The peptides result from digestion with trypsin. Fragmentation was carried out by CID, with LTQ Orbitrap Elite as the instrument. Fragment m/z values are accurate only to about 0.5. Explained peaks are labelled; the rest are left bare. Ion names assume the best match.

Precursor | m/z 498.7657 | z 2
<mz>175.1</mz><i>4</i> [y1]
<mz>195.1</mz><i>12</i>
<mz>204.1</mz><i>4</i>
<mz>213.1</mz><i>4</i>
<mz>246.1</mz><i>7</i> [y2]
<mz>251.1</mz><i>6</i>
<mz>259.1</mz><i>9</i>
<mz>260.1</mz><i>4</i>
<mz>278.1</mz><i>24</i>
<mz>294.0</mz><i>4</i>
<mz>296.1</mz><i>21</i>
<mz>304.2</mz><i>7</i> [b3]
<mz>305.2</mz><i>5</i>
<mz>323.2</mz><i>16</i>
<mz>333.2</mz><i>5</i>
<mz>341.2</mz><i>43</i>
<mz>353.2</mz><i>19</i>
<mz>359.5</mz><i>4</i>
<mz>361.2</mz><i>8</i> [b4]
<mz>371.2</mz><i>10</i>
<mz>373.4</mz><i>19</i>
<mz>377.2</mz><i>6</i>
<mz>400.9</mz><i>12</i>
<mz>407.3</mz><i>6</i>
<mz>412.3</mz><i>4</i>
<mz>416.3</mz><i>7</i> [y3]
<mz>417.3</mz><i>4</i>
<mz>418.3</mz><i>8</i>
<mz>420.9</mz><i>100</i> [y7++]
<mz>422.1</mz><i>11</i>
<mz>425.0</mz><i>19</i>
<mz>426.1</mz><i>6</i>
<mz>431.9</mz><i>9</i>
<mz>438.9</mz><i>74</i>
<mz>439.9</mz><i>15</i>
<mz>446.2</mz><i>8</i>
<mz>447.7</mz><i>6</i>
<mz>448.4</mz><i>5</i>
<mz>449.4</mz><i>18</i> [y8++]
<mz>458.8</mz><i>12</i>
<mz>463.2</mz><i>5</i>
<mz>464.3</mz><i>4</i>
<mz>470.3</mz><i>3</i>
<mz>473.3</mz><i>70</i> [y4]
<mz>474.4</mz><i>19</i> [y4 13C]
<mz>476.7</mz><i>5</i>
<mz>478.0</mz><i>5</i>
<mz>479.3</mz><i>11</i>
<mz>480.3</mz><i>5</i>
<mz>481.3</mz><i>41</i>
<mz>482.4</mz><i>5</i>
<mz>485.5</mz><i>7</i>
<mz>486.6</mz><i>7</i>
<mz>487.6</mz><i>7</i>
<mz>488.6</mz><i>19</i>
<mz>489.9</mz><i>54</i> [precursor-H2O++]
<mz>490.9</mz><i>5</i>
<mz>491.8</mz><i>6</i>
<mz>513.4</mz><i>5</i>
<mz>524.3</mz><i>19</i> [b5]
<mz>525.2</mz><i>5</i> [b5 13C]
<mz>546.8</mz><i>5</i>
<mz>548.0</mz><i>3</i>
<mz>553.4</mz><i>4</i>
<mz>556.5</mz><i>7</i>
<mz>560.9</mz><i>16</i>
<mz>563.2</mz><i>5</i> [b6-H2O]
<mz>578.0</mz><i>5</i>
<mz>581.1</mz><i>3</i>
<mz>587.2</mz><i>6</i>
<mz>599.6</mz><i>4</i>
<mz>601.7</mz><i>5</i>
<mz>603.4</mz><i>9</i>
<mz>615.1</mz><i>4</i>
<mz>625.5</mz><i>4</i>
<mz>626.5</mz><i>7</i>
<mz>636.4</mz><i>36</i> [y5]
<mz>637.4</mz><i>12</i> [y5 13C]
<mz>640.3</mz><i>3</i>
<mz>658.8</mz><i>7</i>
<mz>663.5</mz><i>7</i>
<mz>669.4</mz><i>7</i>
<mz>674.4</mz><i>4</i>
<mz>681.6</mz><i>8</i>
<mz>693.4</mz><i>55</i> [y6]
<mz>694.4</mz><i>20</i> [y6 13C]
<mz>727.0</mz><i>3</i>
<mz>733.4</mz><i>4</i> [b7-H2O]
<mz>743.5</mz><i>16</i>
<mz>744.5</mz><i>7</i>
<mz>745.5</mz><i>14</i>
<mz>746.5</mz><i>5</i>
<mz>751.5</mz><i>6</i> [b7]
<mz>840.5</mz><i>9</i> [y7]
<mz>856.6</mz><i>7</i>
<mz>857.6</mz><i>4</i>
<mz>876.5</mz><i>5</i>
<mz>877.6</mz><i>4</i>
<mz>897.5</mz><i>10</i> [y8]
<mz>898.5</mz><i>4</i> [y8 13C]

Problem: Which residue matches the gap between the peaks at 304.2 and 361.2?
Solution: The residue matching the gap of 57.0 is glycine (G), residue mass 57.0.

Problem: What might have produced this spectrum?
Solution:
#1 VGFGYGK(+42.01)AR, 99%